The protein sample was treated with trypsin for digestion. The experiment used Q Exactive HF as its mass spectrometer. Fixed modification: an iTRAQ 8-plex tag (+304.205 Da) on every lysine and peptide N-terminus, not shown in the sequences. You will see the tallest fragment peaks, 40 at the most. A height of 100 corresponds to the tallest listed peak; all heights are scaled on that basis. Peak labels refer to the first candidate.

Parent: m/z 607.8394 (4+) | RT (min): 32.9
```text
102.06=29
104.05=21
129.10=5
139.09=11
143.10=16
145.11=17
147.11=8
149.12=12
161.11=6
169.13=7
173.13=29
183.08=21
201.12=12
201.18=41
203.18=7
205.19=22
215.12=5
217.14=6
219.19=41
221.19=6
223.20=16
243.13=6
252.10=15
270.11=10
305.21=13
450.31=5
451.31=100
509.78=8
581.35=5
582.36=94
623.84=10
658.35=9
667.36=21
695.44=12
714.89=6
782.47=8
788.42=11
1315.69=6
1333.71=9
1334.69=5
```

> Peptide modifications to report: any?
No, none.

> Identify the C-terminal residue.
Residue: lysine (K).

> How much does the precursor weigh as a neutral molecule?
2427.328 Da, obtained as 4 × (m/z − 1.00728).

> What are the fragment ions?
mz,ion
451.31,y1
582.36,y2
695.44,y3
782.47,y4
509.78,b6++
623.84,b8++
1333.71,b9
667.36,b9++
788.42,b11++
1315.69,b9-H2O
658.35,b9-H2O++
714.89,b10-H2O++
173.13,int(SI-CO)
201.12,int(SI)
243.13,int(IE)
102.06,immonium E
104.05,immonium M
305.21,intact tag

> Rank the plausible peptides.
TIRPMDVESIEASLMK
Confidence in the match: 99%
Other possibilities: none